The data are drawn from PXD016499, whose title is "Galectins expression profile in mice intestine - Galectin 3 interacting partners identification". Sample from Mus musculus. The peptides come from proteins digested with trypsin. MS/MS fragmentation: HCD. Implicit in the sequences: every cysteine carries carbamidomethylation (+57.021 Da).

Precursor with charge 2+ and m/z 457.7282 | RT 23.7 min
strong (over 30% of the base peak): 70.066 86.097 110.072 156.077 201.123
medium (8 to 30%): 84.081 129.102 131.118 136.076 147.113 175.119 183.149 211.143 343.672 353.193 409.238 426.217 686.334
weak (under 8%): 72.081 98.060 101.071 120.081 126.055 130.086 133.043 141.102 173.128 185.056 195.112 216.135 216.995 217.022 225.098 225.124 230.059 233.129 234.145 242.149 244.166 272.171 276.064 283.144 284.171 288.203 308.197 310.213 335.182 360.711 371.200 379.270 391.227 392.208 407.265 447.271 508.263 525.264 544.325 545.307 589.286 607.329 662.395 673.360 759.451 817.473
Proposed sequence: DIPYHNR
P(correct): 90%
Modified residues: none
Elemental formula: C40H59N13O12
Theoretical neutral mass: 913.4406 Da
Error: +1.3 ppm
Share of listed intensity explained: 35%
Cleavages seen: 4 of 6
Stretches of unproven order: D1-I2, H5-N6
Assignments: 70.066 [immonium P] | 86.097 [immonium L/I] | 110.072 [immonium H] | 136.076 [immonium Y] | 175.119 [y1] | 201.123 [a2] | 343.672 [y5++] | 426.217 [y3] | 589.286 [y4] | 686.334 [y5]